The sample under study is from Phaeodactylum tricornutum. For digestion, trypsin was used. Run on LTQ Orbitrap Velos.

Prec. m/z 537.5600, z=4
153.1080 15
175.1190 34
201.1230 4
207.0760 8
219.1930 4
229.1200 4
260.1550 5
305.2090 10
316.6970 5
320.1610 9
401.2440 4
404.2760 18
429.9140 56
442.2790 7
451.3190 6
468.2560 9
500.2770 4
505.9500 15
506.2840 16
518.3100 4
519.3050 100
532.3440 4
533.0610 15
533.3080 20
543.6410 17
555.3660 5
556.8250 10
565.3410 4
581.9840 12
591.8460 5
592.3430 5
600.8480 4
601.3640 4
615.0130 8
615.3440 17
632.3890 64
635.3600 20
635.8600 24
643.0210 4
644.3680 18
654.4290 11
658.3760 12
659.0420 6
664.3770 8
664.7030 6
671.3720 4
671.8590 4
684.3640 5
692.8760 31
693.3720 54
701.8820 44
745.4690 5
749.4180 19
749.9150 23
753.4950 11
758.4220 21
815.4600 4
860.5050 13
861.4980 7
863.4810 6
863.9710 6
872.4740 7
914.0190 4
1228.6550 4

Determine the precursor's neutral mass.
A neutral mass of 2146.211 Da follows from (m/z − 1.00728) × 4.

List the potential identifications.
[iTRAQ8plex]-VDILDSALLRPGRFDR 99%

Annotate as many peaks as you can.
y1 at 175.1190, int(DI-CO) at 201.1230, int(DI) at 229.1200, b1 at 404.2760, y11 3+ at 429.9140, y12 3+ at 468.2560, y8-NH3 2+ at 500.2770, y13 3+ at 505.9500, y13 3+ M+1 at 506.2840, b2 at 519.3050, prec-H2O 4+ at 533.0610, prec-NH3 4+ at 533.3080, y14 3+ at 543.6410, y9-NH3 2+ at 556.8250, y9 2+ at 565.3410, y15 3+ at 581.9840, y10-H2O 2+ at 591.8460, y10-NH3 2+ at 592.3430, y10 2+ at 600.8480, b3 at 632.3890, y11-H2O 2+ at 635.3600, y11-NH3 2+ at 635.8600, y11 2+ at 644.3680, b15 3+ at 658.3760, y12-H2O 2+ at 692.8760, y12-NH3 2+ at 693.3720, y12 2+ at 701.8820, b4 at 745.4690, y13-H2O 2+ at 749.4180, y13-NH3 2+ at 749.9150, y13 2+ at 758.4220, b5 at 860.5050, y15-H2O 2+ at 863.4810, y15-NH3 2+ at 863.9710, y15 2+ at 872.4740

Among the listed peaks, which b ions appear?
b1, b2, b3, b4, b5 and b15.

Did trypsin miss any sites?
1, after R13.

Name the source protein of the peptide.
AAA+ ATPase domain-containing protein (PHATRDRAFT_17504, B7FPI1), residues 343 to 358.